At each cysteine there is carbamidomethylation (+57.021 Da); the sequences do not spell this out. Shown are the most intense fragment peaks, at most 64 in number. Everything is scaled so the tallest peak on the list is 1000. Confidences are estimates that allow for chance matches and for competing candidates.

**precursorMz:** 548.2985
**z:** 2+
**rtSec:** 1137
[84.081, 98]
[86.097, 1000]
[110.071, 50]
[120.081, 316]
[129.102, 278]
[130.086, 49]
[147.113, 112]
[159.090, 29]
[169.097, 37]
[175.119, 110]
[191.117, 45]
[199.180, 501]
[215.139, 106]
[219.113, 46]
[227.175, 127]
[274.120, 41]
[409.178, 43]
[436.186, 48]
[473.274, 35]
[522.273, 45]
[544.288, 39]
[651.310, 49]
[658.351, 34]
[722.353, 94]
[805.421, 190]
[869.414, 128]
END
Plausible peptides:
#1 IIFANKM[+15.9949]DK (0.98)
Molecular formula: C49H82N12O14S
Bonds covered: 5 of 8
Order not shown by the fragments: N5-K6, M7-D8
Labelled peaks: 84.081 (imm. K-NH3); 86.097 (imm. L/I); 120.081 (imm. F); 129.102 (y_1-H2O); 130.086 (y_1-NH3); 147.113 (y_1); 191.117 (FA-CO internal); 199.180 (a_2); 219.113 (FA internal); 227.175 (b_2); 409.178 (y_3); 473.274 (y_4-CH4SO); 651.310 (y_5); 658.351 (y_6-CH4SO); 722.353 (y_6); 805.421 (y_7-CH4SO); 869.414 (y_7)

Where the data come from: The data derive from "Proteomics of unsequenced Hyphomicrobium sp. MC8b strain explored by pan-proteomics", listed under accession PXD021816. The sample comes from Hyphomicrobium sp. MC8b. Sample conditions: strain: MC8b; material: cells; medium: mineral minimal medium; time: exponential phase; genome: PRJEB40967. Digestion: trypsin. Recorded on Q Exactive HF.